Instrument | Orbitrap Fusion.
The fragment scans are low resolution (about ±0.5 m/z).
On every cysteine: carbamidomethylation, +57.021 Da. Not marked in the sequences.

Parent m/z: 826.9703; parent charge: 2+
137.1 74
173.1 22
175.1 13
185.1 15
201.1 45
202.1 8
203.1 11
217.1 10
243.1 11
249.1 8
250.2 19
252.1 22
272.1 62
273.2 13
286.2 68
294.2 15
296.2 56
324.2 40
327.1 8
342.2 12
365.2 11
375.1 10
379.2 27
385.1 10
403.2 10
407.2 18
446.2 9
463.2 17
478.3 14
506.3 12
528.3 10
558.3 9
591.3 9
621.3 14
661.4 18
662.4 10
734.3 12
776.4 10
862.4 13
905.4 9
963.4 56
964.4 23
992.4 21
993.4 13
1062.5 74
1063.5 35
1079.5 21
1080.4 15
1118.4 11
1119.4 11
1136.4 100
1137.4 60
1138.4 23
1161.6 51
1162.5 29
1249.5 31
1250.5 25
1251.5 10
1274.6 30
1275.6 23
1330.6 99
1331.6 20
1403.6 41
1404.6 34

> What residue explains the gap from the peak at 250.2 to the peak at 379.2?
The residue mass of glutamate (E) is 129.0, which matches the gap of 129.0.

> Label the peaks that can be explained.
ion	m/z
y1	185.1
b2	250.2
y2	286.2
b3	379.2
b5	591.3
y5	621.3
y6	734.3
y7	862.4
y8	963.4
y8 13C	964.4
y9	1062.5
y9 13C	1063.5
y10	1161.6
y10 13C	1162.5
y11	1274.6
y11 13C	1275.6
y12	1403.6
y12 13C	1404.6

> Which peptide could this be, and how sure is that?
IK(+8)ELVVTQLGYDTR(+10) [0.99]

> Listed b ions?
b2, b3 and b5.